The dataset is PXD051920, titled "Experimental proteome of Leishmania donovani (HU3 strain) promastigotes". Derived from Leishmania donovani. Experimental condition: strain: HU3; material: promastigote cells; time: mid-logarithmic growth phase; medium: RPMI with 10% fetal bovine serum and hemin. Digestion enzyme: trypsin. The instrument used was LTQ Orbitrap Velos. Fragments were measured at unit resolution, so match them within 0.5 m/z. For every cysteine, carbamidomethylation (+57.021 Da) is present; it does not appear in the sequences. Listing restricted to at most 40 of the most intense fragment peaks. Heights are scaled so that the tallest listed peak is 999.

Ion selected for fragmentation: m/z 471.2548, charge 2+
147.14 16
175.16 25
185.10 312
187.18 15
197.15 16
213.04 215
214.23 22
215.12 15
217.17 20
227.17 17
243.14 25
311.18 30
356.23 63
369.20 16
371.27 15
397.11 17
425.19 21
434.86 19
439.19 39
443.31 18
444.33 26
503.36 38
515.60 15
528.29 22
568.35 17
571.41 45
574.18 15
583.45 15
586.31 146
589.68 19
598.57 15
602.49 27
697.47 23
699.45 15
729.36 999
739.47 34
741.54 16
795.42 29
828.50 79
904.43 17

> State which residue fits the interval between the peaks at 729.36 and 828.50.
Delta = 99.14; match: valine (V) (residue mass 99.07).

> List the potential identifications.
LVE(+14.02)FYEK (prob. 90%)

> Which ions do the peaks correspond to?
147.14 = y1, 439.19 = y3, 586.31 = y4, 729.36 = y5, 828.50 = y6, 213.04 = b2, 356.23 = b3, 503.36 = b4, 795.42 = b6, 185.10 = a2